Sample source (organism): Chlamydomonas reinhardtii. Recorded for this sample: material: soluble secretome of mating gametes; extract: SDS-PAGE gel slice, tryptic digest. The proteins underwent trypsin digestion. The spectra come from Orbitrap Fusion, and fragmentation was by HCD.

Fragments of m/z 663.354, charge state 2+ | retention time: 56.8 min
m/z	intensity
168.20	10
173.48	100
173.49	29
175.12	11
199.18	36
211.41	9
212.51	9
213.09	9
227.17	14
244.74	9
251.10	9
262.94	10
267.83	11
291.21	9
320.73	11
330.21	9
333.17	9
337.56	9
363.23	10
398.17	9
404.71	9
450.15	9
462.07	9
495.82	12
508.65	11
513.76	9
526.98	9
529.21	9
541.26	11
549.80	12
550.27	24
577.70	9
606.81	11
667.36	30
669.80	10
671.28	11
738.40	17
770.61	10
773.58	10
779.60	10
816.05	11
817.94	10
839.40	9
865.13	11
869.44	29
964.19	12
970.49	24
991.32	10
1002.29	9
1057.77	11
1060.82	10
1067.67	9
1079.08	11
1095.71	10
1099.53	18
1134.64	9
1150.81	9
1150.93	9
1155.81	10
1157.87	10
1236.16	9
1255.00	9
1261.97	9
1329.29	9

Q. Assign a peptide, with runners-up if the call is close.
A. LLETMAGQGLHR, firm

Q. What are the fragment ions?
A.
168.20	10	unassigned
173.48	100	unassigned
173.49	29	unassigned
175.12	11	y1
199.18	36	a2
211.41	9	unassigned
212.51	9	unassigned
213.09	9	unassigned
227.17	14	b2
244.74	9	unassigned
251.10	9	unassigned
262.94	10	unassigned
267.83	11	unassigned
291.21	9	unassigned
320.73	11	unassigned
330.21	9	unassigned
333.17	9	unassigned
337.56	9	unassigned
363.23	10	unassigned
398.17	9	unassigned
404.71	9	unassigned
450.15	9	unassigned
462.07	9	unassigned
495.82	12	unassigned
508.65	11	unassigned
513.76	9	unassigned
526.98	9	unassigned
529.21	9	unassigned
541.26	11	y10-H2O 2+
549.80	12	unassigned
550.27	24	y10 2+
577.70	9	unassigned
606.81	11	y11 2+
667.36	30	y6
669.80	10	unassigned
671.28	11	unassigned
738.40	17	y7
770.61	10	unassigned
773.58	10	unassigned
779.60	10	unassigned
816.05	11	unassigned
817.94	10	unassigned
839.40	9	unassigned
865.13	11	unassigned
869.44	29	y8
964.19	12	unassigned
970.49	24	y9
991.32	10	unassigned
1002.29	9	unassigned
1057.77	11	unassigned
1060.82	10	unassigned
1067.67	9	unassigned
1079.08	11	unassigned
1095.71	10	unassigned
1099.53	18	y10
1134.64	9	unassigned
1150.81	9	unassigned
1150.93	9	unassigned
1155.81	10	unassigned
1157.87	10	unassigned
1236.16	9	unassigned
1255.00	9	unassigned
1261.97	9	unassigned
1329.29	9	unassigned

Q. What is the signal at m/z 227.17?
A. The ion b2 accounts for m/z 227.17: the first 2 residues (LL), charge 1+.

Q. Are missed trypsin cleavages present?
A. The peptide contains none.

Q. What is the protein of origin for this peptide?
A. CBS domain-containing protein (CHLRE_12g528000v5, A8J5B8), residues 334 to 345; it is shared, with other genes numbering 1.